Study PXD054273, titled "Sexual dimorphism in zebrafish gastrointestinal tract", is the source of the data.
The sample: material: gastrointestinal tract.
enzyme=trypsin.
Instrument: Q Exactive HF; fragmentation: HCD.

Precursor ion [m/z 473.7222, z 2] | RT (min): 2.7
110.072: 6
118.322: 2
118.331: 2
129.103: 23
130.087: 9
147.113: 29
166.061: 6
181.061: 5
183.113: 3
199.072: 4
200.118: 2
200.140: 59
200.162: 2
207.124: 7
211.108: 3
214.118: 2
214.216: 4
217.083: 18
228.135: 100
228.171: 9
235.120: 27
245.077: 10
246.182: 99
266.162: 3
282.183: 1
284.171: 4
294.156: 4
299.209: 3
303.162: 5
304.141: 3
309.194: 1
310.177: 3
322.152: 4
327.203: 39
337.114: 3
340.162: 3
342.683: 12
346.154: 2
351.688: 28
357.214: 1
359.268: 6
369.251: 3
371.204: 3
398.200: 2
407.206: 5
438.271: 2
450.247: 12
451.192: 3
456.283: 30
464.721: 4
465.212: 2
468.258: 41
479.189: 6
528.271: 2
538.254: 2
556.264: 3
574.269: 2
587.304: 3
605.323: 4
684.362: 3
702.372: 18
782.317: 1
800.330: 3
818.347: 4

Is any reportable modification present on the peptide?
Modifications to report: none.

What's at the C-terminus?
Lysine, K.

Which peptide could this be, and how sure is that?
DEPHPSHK (prob. 99%)

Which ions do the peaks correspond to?
147.113 -> y1 +K, 284.171 -> y2 +H, 371.204 -> y3 +S, 468.258 -> y4 +P, 605.323 -> y5 +H, 303.162 -> y5²⁺, 702.372 -> y6 +P, 351.688 -> y6²⁺, 245.077 -> b2 +DE, 479.189 -> b4 +PH, 800.330 -> b7 +PSH, 129.103 -> y1-H2O, 130.087 -> y1-NH3, 266.162 -> y2-H2O, 450.247 -> y4-H2O, 587.304 -> y5-H2O, 294.156 -> y5-H2O²⁺, 684.362 -> y6-H2O, 342.683 -> y6-H2O²⁺, 407.206 -> y7-H2O²⁺, 782.317 -> b7-H2O, 217.083 -> a2, 451.192 -> a4, 464.721 -> precursor-H2O²⁺, 465.212 -> precursor-NH3²⁺, 304.141 -> int HPS-H2O, 322.152 -> int HPS, 556.264 -> int PHPSH, 110.072 -> immonium H

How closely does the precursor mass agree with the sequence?
Theoretical m/z 473.7225; mass error -0.6 ppm.

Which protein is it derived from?
Serine (Or cysteine) proteinase inhibitor, clade A (Alpha-1 antiproteinase, antitrypsin), member 1, like precursor (serpina1l, A0A8N7V0N1), residues 51 to 58; number of other genes with the same peptide: 1.